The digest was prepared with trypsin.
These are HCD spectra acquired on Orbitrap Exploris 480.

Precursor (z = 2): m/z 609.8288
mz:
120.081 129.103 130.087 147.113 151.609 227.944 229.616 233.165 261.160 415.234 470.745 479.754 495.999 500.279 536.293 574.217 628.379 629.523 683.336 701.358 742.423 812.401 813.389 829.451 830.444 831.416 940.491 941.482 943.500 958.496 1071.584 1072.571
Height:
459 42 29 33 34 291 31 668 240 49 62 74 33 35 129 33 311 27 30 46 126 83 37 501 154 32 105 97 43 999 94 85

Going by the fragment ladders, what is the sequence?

Precursor m/z 609.8288, charge 2+, neutral mass 1217.643 Da.

y ions in order from the C-terminus, measured from water plus a proton (19.018):
y1 147.113: +128.095 = K
y 628.379: +481.266 = an unread stretch
y 742.423: +114.044 = N
y 829.451: +87.028 = S
y 958.496: +129.045 = E
y 1071.584: +113.088 = L/I
MH+ - last y ion: 147.07 = F

We read the b series from the N-terminus, starting from a proton (1.007):
b2 261.160: +260.153 = perhaps F + L/I (order unknown)
b 943.500: +682.340 = an unread stretch
Spacing between the final b ion and MH+ minus water: 257.14 = perhaps E + K, or R + T (order unknown)

From b 943.500, y 628.379 and the neutral mass: 352.22 = an unread stretch
From b 943.500, y 147.113 and the neutral mass: 129.04 = E

These steps get as far as FLESN(352.22 Da)EK, leaving the gaps open. Read L as L or I.

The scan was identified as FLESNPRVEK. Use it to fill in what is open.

352.22: PRV, 352.222 by calculation
Peptide mass: 1217.640 Da (calculated).

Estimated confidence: 99%
Fragment assignments:
147.113: y1+
628.379: y5+
742.423: y6+
829.451: y7+
415.234: y7++
958.496: y8+
479.754: y8++
1071.584: y9+
536.293: y9++
261.160: b2+
943.500: b8+
129.103: y1-H2O+
130.087: y1-NH3+
940.491: y8-H2O+
941.482: y8-NH3+
470.745: y8-H2O++
233.165: a2+
120.081: imm F